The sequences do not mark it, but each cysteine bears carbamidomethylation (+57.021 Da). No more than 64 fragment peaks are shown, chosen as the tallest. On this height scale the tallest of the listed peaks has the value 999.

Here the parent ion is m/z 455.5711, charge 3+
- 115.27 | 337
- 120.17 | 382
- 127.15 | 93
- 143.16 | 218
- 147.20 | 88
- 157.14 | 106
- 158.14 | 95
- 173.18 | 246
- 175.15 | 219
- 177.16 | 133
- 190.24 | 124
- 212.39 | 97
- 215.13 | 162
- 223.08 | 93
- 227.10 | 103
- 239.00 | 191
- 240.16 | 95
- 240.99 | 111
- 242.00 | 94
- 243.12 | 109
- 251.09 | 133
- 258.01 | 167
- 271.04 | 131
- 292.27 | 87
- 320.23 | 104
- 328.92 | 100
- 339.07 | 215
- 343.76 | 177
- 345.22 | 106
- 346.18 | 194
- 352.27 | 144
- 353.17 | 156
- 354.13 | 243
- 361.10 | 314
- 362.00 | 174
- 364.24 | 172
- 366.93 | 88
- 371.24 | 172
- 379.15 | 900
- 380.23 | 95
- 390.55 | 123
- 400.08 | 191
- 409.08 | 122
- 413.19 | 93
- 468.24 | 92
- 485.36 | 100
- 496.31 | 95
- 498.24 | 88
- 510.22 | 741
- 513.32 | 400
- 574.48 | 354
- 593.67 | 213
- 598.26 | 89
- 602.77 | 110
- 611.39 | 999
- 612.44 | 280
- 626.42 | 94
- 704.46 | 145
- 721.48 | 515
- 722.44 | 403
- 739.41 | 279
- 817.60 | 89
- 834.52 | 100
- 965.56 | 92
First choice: AAQELLQTMGFR
How sure: 0.99
Modifications: none
Molecular formula: C59H97N17O18S
Calculated mass: 1363.6918 Da
Precursor error: -0.3 ppm
Matched intensity: 40%
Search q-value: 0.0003
Order not shown by the fragments: Q3-E4, G10-F11
Marked peaks: 120.17 imm. F | 143.16 b2 | 157.14 y1-H2O | 175.15 y1 | 190.24 y3++ | 243.12 a3 | 379.15 y3 | 380.23 y3 M+1 | 496.31 b5-NH3 | 510.22 y4 | 513.32 b5 | 611.39 y5 | 612.44 y5 M+1 | 626.42 b6 | 739.41 y6 | 965.56 y8

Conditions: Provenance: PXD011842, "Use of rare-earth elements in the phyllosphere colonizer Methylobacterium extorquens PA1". Species of origin: Methylorubrum extorquens PA1. Sample details: strain: PA1; material: bacterial cells. enzyme=trypsin. Which instrument and fragmentation? Orbitrap Fusion and HCD. Fragment m/z values are accurate only to about 0.5.